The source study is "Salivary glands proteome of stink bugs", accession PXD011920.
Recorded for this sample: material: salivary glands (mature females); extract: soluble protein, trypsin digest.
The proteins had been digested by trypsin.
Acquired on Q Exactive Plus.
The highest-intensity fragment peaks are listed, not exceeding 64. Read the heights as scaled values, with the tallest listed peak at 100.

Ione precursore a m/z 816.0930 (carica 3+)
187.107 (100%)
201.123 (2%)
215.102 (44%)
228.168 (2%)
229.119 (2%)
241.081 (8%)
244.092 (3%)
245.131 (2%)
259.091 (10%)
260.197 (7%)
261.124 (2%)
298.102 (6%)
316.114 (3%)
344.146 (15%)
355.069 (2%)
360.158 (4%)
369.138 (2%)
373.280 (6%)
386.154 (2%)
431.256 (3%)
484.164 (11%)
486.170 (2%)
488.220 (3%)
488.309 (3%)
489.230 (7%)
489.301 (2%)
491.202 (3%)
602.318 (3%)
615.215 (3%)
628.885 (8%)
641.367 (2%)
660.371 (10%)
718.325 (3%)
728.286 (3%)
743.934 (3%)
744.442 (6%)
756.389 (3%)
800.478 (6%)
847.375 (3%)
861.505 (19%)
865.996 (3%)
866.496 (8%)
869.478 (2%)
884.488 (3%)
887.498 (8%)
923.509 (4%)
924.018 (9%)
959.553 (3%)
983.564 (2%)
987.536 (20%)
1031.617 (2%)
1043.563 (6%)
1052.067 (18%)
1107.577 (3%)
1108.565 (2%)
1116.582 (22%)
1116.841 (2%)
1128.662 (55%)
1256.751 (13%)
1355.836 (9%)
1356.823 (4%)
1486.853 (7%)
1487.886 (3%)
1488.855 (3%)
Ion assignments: -
Sequences that fit: no reliable match